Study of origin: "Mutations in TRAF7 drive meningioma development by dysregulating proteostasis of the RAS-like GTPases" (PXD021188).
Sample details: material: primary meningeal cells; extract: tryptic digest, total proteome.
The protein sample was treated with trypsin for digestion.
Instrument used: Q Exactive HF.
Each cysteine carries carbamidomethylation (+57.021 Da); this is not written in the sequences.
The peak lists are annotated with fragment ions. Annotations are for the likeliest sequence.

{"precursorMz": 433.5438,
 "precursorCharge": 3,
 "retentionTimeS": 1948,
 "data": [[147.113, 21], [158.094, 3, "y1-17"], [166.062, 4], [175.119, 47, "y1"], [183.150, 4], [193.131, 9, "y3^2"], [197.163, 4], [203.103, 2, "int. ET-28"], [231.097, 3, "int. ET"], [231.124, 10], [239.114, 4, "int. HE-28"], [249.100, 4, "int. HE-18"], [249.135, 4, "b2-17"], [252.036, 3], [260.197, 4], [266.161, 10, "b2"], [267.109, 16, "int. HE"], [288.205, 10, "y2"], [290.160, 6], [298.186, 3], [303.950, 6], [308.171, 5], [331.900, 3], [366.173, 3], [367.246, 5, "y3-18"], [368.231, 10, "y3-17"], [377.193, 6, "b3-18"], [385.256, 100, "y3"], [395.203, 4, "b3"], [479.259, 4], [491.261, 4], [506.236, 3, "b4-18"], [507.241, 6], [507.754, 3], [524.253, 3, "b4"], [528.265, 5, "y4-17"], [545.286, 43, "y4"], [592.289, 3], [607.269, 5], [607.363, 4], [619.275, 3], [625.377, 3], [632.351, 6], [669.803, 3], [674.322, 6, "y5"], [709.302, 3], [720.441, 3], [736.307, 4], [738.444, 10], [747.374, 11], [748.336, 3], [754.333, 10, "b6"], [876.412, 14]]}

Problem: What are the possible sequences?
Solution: KHEETECPLR
Probability correct: 99%
Other contenders: nothing close

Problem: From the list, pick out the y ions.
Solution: y1, y2, y3, y4 and y5.

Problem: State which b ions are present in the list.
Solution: b2, b3, b4 and b6.

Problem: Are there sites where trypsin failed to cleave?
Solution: Yes, 1; the enzyme did not cut after K1.

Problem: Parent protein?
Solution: TRAF-type zinc finger domain-containing protein 1 (TRAFD1, O14545), residues 77 to 86.